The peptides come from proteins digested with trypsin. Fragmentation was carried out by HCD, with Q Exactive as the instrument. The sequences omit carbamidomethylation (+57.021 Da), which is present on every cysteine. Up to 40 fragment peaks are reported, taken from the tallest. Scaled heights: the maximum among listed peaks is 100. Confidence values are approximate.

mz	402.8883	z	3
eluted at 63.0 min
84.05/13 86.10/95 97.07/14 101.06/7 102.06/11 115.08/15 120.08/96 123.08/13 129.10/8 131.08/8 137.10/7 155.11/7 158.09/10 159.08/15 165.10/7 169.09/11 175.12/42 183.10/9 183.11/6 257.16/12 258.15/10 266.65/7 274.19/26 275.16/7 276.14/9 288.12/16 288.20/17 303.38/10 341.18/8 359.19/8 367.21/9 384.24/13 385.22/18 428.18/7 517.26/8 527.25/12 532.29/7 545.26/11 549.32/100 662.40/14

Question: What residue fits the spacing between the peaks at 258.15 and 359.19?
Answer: For a gap of 101.04, the match is threonine (T), with residue mass 101.05.

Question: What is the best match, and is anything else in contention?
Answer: TGVTGEIFQVR - 99%

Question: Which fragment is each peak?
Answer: y1 = 175.12 | y2 = 274.19 | y4 = 549.32 | y4^2+ = 275.16 | y5 = 662.40 | b2 = 159.08 | b3 = 258.15 | b4 = 359.19 | b6 = 545.26 | y1-17 = 158.09 | y2-17 = 257.16 | y3-18 = 384.24 | y3-17 = 385.22 | y4-17 = 532.29 | y4-17^2+ = 266.65 | b4-18 = 341.18 | b6-18 = 527.25 | a2 = 131.08 | a6 = 517.26 | int(FQ) = 276.14 | int(TGE) = 288.12 | immonium E-18 = 84.05 | immonium L/I = 86.10 | immonium E = 102.06 | immonium F = 120.08

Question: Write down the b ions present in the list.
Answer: b2, b3, b4 and b6.

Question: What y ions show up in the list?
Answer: y1, y2, y4 and y5.